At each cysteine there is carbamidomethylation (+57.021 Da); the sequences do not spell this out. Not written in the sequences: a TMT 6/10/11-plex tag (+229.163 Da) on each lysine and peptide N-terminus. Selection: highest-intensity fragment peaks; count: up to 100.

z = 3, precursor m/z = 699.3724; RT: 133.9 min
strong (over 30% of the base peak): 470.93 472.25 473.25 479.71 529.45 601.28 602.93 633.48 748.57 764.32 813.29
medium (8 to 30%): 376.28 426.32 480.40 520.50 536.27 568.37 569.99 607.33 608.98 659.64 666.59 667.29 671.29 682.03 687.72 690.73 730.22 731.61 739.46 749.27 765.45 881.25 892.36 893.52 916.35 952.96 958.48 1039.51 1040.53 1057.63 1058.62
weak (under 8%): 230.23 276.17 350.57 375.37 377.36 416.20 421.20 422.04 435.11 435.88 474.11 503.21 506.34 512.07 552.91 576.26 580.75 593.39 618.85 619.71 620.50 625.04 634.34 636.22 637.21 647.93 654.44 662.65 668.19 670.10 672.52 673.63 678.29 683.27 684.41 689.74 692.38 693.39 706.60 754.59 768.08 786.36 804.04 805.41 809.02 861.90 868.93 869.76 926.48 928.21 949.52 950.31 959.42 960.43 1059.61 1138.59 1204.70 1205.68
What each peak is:
- 472.25: y(4)
- 601.28: y(5)
- 764.32: y(6)
- 892.36: y(7)
- 1039.51: y(8)
- 1138.59: y(9)
- 569.99: y(9)^2
- 749.27: y(13)^2
- 416.20: b(1)
- 503.21: b(2)
- 786.36: b(5)
- 958.48: b(7)
- 479.71: b(7)^2
- 1057.63: b(8)
- 529.45: b(8)^2
- 1204.70: b(9)
- 602.93: b(9)^2
- 667.29: b(10)^2
- 748.57: b(11)^2
- 813.29: b(12)^2
- 739.46: b(11)-H2O^2
- 520.50: y(8)^2 or b(8)-H2O^2
- 473.25: y(4)+i
- 765.45: y(6)+i
- 959.42: b(7)+i
- 1040.53: y(8)+i
- 1058.62: b(8)+i
- 1205.68: b(9)+i
Call: WSPVSTAVFQYEPSIR
ID confidence: 99%
Close rivals: -
Modifications: only the fixed ones
Formula: C95[13C]4H147N22[15N]O27
Explained intensity: 54%
Bonds covered: 10 of 15
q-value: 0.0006
Species: Paratrimastix pyriformis
Precursor neutral mass: 2095.095 Da
Residues whose order the peaks leave open: V4-S5, T6-A7, P13-R16

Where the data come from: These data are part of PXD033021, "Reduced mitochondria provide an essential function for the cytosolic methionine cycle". organism=Paratrimastix pyriformis. Conditions of this sample: material: cells; tmt channels: differential centrifugation subcellular fractions (LOPIT). Cleavage enzyme: trypsin. Acquisition: CID on Orbitrap Fusion. MS2 resolution: low (0.5 m/z tolerance).